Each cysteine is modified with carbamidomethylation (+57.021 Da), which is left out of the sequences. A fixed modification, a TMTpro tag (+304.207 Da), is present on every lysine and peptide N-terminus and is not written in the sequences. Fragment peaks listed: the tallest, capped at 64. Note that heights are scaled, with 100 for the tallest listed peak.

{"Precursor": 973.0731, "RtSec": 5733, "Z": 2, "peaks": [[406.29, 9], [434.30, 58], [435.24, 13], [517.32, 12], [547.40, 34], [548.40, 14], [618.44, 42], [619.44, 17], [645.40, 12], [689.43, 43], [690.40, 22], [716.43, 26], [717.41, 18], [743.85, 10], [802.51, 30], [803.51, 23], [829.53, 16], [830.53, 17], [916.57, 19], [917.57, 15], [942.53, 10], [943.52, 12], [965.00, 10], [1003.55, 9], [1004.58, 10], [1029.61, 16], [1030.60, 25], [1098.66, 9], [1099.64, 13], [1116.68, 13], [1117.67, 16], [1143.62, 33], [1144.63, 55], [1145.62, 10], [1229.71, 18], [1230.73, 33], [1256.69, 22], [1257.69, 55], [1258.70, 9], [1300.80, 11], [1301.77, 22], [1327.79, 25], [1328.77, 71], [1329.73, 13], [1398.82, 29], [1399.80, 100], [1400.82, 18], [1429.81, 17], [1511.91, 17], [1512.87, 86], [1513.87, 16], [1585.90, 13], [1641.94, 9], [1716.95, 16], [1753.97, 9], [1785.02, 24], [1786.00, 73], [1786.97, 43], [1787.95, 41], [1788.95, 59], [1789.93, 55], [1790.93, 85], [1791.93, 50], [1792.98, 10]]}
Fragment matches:
517.32	y5
645.40	y6 +Q
716.43	y7 +A
829.53	y8 +L
942.53	y9 +L
1029.61	y10 +S
1143.62	y11 +N
1256.69	y12 +L
1327.79	y13 +A
1398.82	y14 +A
1511.91	y15 +I
434.30	b1 +E
547.40	b2 +I
618.44	b3 +A
689.43	b4 +A
802.51	b5 +L
916.57	b6 +N
1003.55	b7 +S
1116.68	b8 +L
1229.71	b9 +L
1300.80	b10 +A
1098.66	b8-H2O
1099.64	b8-NH3
1753.97	b15-NH3
406.29	a1
435.24	b1+i
548.40	b2+i
619.44	b3+i
690.40	b4+i
First choice: EIAALNSLLAQGVSVR (99%)
Mods: only the fixed ones
Intensity explained: 34%
Backbone bonds with an ion: 11 of 15
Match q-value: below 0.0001
Protein match: Peptidase M14 domain-containing protein (KY5_2482, A0A291Q6T9)
Location: 597-612
Observed mass: 1944.132 Da
Order taken from the database: G12-R16

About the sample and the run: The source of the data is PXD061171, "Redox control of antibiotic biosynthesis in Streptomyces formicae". The biological source of the sample is Streptomyces formicae. Sample conditions: material: whole-cell biomass; medium: SFM agar; time: 5 days growth. Protease used: trypsin. Acquired on Orbitrap Eclipse with CID. Fragment masses are of low resolution, good to about 0.5 m/z.